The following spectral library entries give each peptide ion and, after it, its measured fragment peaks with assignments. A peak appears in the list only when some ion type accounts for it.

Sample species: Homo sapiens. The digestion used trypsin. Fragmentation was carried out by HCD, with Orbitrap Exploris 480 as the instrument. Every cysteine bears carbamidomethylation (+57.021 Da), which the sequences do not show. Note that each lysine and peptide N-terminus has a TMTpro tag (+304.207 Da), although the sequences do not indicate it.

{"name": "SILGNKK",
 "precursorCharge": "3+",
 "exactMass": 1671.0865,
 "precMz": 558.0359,
 "MZ": [305.214, 392.246, 451.320, 477.335, 505.330, 527.846, 584.388, 618.414, 675.437, 1054.688],
 "relInt": [655, 999, 792, 267, 899, 341, 234, 848, 251, 249],
 "ion": ["whole tag", "b1", "y1", "a2", "b2", "y4^2", "y5^2", "b3", "b4", "y4"]}
Chance of being right: 0.99

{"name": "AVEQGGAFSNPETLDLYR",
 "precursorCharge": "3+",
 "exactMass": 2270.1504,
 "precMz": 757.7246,
 "MZ": [120.081, 136.076, 175.119, 186.087, 199.108, 227.103, 305.214, 310.140, 321.156, 328.150, 338.182, 348.257, 376.251, 451.266, 475.320, 503.764, 556.261, 566.293, 576.368, 604.363, 679.378, 732.421, 780.425, 789.443, 846.464, 889.506, 891.455, 909.467, 917.501, 1006.521, 1120.564, 1207.595, 1354.664],
 "relInt": [999, 67, 243, 83, 98, 117, 52, 51, 64, 68, 66, 52, 347, 338, 602, 57, 79, 154, 51, 485, 80, 146, 270, 89, 311, 112, 62, 125, 346, 619, 112, 161, 55],
 "ion": ["imm F", "imm Y", "y1", "QG internal", "PE-28 internal", "PE internal", "whole tag", "PET-18 internal", "y2-17", "PET internal", "y2", "a1", "b1", "y3", "b2", "y8^2", "PETLD internal", "y4", "a3", "b3", "y5", "b4", "y6", "b5", "b6", "a7", "y7-18", "y7", "b7", "y8", "y9", "y10", "y11"]}
Chance of being right: 0.99

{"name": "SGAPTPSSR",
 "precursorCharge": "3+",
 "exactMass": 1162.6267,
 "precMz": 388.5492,
 "MZ": [112.087, 158.092, 175.119, 223.621, 305.214, 349.183, 392.246, 446.235, 449.268, 492.310, 520.305, 626.324],
 "relInt": [188, 175, 743, 110, 999, 204, 154, 708, 571, 371, 665, 118],
 "ion": ["imm R-17", "y1-17", "y1", "y4^2", "whole tag", "y3", "b1", "y4", "b2", "a3", "b3", "y6-18"]}
Chance of being right: 0.99

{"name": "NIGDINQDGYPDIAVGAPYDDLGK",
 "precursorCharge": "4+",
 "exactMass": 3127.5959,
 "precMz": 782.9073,
 "MZ": [136.076, 213.087, 228.134, 233.128, 243.109, 261.124, 305.214, 326.171, 376.150, 397.208, 419.258, 451.320, 491.177, 508.341, 532.342, 556.302, 589.363, 621.426, 704.390, 736.452, 817.474, 851.480, 931.516, 1111.597, 1231.624, 1239.656, 1366.691, 1394.687],
 "relInt": [564, 496, 87, 245, 82, 103, 105, 294, 213, 219, 256, 341, 316, 999, 190, 126, 139, 218, 977, 174, 420, 171, 205, 240, 131, 74, 82, 147],
 "ion": ["imm Y", "PD internal", "IN internal", "YP-28 internal", "NQ internal", "YP internal", "whole tag", "PDI internal", "YPD internal", "PDIA internal", "b1", "y1", "PYDD internal", "y2", "b2", "y7^2", "b3", "y3", "b4", "y4", "b5", "y5", "b6", "y7", "b9", "y9", "a10", "b10"]}
Chance of being right: 0.99

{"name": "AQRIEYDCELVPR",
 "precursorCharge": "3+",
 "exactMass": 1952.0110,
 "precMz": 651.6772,
 "MZ": [112.087, 136.076, 158.092, 175.119, 255.145, 272.172, 305.214, 376.252, 484.324, 504.311, 735.355, 773.398, 1051.485, 1180.532],
 "relInt": [166, 999, 163, 669, 345, 398, 605, 179, 178, 231, 354, 394, 146, 168],
 "ion": ["imm R-17", "imm Y", "y1-17", "y1", "y2-17", "y2", "whole tag", "b1", "y4", "b2", "b9^2", "y6", "y8", "y9"]}
Chance of being right: 0.99